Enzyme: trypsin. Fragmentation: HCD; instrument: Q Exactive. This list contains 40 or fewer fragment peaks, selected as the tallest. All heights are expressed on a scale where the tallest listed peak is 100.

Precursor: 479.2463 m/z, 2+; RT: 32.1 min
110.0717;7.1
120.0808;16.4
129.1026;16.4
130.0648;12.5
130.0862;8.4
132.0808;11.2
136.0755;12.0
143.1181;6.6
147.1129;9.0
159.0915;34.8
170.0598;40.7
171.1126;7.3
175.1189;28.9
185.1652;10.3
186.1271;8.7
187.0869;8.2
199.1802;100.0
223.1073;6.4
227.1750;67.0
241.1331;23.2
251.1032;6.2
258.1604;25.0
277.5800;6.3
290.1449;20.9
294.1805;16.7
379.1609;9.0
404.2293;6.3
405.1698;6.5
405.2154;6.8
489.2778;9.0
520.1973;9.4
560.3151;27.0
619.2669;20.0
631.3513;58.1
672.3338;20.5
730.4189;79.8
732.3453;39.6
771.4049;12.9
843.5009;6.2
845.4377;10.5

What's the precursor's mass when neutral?
Neutral mass = 2 × (m/z − 1.00728) = 956.478 Da.

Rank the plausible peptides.
WVSYQFK - firm, 99%

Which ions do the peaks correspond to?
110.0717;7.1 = unknown
120.0808;16.4 = imm(F)
129.1026;16.4 = y1-H2O
130.0648;12.5 = unknown
130.0862;8.4 = y1-NH3
132.0808;11.2 = unknown
136.0755;12.0 = imm(Y)
143.1181;6.6 = unknown
147.1129;9.0 = y1
159.0915;34.8 = imm(W)
170.0598;40.7 = unknown
171.1126;7.3 = unknown
175.1189;28.9 = unknown
185.1652;10.3 = unknown
186.1271;8.7 = unknown
187.0869;8.2 = unknown
199.1802;100.0 = unknown
223.1073;6.4 = unknown
227.1750;67.0 = unknown
241.1331;23.2 = unknown
251.1032;6.2 = unknown
258.1604;25.0 = a2
277.5800;6.3 = unknown
290.1449;20.9 = unknown
294.1805;16.7 = y2
379.1609;9.0 = unknown
404.2293;6.3 = y3-H2O
405.1698;6.5 = unknown
405.2154;6.8 = y3-NH3
489.2778;9.0 = unknown
520.1973;9.4 = unknown
560.3151;27.0 = unknown
619.2669;20.0 = unknown
631.3513;58.1 = unknown
672.3338;20.5 = y5
730.4189;79.8 = unknown
732.3453;39.6 = unknown
771.4049;12.9 = y6
843.5009;6.2 = unknown
845.4377;10.5 = unknown

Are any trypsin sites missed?
Zero missed sites.

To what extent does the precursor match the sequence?
Computed m/z 479.2451, giving +2.5 ppm error.

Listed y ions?
y1, y2, y5 and y6.

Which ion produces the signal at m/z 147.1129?
m/z 147.1129 represents y1, namely the last residue (K), charge 1+.